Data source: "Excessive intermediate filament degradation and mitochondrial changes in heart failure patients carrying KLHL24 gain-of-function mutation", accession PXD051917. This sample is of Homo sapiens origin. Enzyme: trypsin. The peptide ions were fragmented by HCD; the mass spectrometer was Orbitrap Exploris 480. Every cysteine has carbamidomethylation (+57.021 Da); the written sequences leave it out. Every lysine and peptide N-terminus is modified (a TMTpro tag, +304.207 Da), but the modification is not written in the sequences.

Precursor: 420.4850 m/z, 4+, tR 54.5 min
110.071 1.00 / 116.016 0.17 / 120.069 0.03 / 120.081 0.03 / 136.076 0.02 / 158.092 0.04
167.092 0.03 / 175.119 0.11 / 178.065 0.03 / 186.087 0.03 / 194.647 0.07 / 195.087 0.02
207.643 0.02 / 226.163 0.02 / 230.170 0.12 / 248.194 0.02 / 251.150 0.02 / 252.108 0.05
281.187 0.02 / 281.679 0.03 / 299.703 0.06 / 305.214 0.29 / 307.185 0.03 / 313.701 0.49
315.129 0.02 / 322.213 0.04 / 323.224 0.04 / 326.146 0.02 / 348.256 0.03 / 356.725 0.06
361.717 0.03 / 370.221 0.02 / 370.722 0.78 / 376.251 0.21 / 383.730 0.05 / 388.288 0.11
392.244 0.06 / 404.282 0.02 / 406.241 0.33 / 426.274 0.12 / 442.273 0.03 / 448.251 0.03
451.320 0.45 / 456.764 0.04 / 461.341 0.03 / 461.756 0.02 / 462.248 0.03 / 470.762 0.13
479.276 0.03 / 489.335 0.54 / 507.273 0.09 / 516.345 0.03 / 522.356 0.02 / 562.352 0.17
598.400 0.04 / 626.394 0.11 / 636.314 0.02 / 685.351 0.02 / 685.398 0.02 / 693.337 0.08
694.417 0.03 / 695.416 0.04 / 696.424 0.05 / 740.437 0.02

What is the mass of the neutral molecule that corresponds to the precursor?
Neutral mass = 4 × (m/z − 1.00728) = 1677.911 Da.

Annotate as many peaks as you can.
m/z 451.320: y_1 +K
m/z 226.163: y_1(2+)
m/z 376.251: b_1 +A
m/z 489.335: b_2 +L
m/z 626.394: b_3 +H
m/z 313.701: b_3(2+)
m/z 740.437: b_4 +N
m/z 370.722: b_4(2+)
m/z 406.241: b_5(2+) +A
m/z 470.762: b_6(2+) +E
m/z 562.352: y_2-17
m/z 281.679: y_2-17(2+)
m/z 361.717: b_4-18(2+)
m/z 461.756: b_6-18(2+)
m/z 462.248: b_6-17(2+)
m/z 348.256: a_1
m/z 461.341: a_2
m/z 598.400: a_3
m/z 158.092: internal NA-28
m/z 186.087: internal NA
m/z 251.150: internal LH
m/z 252.108: internal HN
m/z 315.129: internal NAE
m/z 110.071: imm(H)
m/z 305.214: intact tag

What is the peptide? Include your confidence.
ALHNAECQK - 99%